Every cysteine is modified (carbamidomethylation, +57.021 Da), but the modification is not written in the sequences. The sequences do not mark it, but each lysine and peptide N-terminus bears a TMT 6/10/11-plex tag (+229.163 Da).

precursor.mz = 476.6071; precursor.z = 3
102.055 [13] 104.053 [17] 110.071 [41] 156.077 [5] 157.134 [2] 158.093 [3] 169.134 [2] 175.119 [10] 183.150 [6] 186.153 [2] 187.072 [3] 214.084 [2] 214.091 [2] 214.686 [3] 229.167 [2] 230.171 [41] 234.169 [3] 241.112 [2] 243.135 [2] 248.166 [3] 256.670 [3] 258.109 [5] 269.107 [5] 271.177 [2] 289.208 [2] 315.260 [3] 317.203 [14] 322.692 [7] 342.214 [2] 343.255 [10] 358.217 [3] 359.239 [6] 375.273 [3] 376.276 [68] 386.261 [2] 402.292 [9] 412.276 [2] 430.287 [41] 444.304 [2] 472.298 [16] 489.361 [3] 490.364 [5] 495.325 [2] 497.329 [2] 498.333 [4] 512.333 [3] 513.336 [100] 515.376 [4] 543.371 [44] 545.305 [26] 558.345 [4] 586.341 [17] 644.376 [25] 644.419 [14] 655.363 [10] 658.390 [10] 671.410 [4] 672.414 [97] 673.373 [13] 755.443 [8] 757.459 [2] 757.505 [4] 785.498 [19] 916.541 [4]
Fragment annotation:
175.119 y1+ +R
359.239 y3+ +AL
545.305 y5+ +GE
658.390 y6+ +L
755.443 y7+ +P
343.255 b1+ +L
472.298 b2+ +E
586.341 b3+ +N
673.373 b4+ +S
158.093 y1-NH3+
271.177 y2-NH3+
342.214 y3-NH3+
655.363 b4-H2O+
315.260 a1+
444.304 a2+
558.345 a3+
102.055 Imm-E
230.171 intact tag
Putative peptide: LENSPLGEALR (prob. 0.99)
PTMs: only the fixed ones
Formula: C59[13C]4H107N16[15N]O20
Theoretical neutral mass: 1426.7983 Da
Share of listed intensity explained: 25%
Observed mass: 1426.799 Da
Residues the ladder does not order: G7-E8, A9-L10

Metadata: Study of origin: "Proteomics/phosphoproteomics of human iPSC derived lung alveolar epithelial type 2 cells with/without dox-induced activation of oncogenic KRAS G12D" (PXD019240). The sample was sourced from Homo sapiens. Recorded for this sample: strain: iPSC line with NKX2-1 GFP and SFTPC tdTomato reporters; material: iPSC-derived alveolar epithelial type 2 cells; genotype: doxycycline-inducible KRAS G12D in AAVS1; extract: whole proteome; tmt mix: doxycycline vs vehicle. The protein sample was treated with trypsin for digestion. Measured on Q Exactive HF-X. Multiply charged fragments may be listed at their singly charged m/z, since the data were charge-deconvoluted.